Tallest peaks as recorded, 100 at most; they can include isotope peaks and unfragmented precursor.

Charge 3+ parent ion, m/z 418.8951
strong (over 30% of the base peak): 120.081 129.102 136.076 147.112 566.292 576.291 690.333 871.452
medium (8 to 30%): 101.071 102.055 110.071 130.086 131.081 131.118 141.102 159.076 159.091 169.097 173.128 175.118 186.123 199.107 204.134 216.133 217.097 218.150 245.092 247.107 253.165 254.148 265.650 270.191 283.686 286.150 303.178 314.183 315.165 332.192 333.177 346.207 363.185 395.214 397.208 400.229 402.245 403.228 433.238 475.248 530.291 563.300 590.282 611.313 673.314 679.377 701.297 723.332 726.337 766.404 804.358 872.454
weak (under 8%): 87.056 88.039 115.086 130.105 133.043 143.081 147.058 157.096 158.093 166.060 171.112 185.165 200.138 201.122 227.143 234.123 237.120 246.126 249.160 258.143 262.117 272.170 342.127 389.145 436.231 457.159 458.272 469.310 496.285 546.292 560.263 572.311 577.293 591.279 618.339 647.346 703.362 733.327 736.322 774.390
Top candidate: APSKPALDEGAAK
Conf.: 90%
Competing matches: n/a
PTMs: none | Calculated mass: 1253.6616 Da | Precursor error: +1.5 ppm | Intensity explained: 26% | Bonds covered: 10 of 12 | From protein: RDH12 (MEDL_38747, A0A8S3T1H4) | Species: Mytilus edulis | Residues whose order the peaks leave open: S3-K4, G10-A11
Interpreted peaks: 147.112 -> y1; 218.150 -> y2; 346.207 -> y4; 475.248 -> y5; 590.282 -> y6; 703.362 -> y7; 774.390 -> y8; 871.452 -> y9; 436.231 -> y9++; 395.214 -> y12+++; 169.097 -> b2; 129.102 -> y1-H2O; 130.086 -> y1-NH3; 200.138 -> y2-H2O; 201.122 -> y2-NH3; 141.102 -> a2; 88.039 -> D immonium; 102.055 -> E immonium; 130.105 -> y1-H2O M+1; 872.454 -> y9 M+1

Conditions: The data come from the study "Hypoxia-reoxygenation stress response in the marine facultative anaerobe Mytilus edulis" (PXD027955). This sample is of Mytilus edulis origin. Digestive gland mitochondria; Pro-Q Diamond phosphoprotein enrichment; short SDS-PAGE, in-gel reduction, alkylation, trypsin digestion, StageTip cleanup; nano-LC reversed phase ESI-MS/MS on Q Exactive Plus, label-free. The sample: material: digestive gland mitochondria; extract: phosphoprotein enrichment; treatment: hypoxia-reoxygenation (10 min anoxia, 15 min reoxygenation). Proteolysis was carried out with trypsin.